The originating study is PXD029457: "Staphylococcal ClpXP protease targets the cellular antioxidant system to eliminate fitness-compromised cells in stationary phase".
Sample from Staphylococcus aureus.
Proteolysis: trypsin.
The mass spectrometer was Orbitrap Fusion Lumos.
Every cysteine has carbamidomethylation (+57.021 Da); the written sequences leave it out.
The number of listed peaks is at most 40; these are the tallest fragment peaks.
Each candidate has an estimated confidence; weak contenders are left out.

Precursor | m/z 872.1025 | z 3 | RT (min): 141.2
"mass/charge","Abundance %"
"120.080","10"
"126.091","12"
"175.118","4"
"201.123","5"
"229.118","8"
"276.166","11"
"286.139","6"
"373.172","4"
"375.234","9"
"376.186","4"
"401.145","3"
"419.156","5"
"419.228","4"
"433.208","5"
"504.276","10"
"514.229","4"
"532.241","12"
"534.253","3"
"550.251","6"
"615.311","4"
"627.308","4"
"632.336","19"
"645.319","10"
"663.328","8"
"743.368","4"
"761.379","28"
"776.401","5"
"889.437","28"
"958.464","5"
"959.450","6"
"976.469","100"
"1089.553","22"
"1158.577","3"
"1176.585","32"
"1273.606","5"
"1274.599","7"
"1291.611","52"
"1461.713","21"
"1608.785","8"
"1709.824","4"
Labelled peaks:
- F immonium, 120.080
- K(ac)-17 immonium, 126.091
- y1, 175.118
- a2, 201.123
- b2, 229.118
- y2, 276.166
- K[Acetyl]D internal, 286.139
- K[Acetyl]DS internal, 373.172
- y3, 375.234
- b3, 376.186
- TFK[Acetyl] internal, 419.228
- FK[Acetyl]D internal, 433.208
- y4, 504.276
- b5-18, 532.241
- TFK[Acetyl]D internal, 534.253
- b5, 550.251
- y5-17, 615.311
- y5, 632.336
- b6-18, 645.319
- b6, 663.328
- y6-18, 743.368
- y6, 761.379
- y7, 889.437
- y8-18, 958.464
- y8-17, 959.450
- y8, 976.469
- y9, 1089.553
- y10-18, 1158.577
- y10, 1176.585
- y11-18, 1273.606
- y11-18 13C, 1274.599
- y11, 1291.611
- y12, 1461.713
- y13, 1608.785
- y14, 1709.824
Interpretation: IDFSSILETFK[Acetyl]DSLSQEQEVTR
ID confidence: 90%
Chemical formula: C114H180N28O42 | Precursor mass error: +1.8 ppm | Stretches of unproven order: I1-D2, L7-E8